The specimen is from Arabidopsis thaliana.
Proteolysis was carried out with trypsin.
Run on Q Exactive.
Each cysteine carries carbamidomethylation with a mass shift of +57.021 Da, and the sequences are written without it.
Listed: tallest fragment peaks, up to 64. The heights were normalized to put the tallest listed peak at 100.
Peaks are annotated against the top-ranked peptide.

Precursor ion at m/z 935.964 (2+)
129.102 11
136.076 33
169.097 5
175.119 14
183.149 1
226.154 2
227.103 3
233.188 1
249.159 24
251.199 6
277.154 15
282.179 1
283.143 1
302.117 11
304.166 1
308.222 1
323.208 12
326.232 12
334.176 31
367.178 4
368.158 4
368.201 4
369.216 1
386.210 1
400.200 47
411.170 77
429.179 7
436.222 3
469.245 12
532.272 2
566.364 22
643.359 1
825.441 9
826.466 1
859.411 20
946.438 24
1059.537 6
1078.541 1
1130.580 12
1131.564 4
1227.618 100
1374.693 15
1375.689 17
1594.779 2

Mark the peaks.
immonium Y 136.076; PA internal 169.097; y1 175.119; a2 249.159; b2 277.154; y2 304.166; b3 334.176; GYF internal 368.158; PALS internal 369.216; y4 532.272; y7 859.411; y8 946.438; y9 1059.537; y10 1130.580; y11 1227.618; y12 1374.693; y12 13C 1375.689; y14 1594.779

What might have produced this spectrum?
YLGYFPALSPTEVEER
Reliability: 99%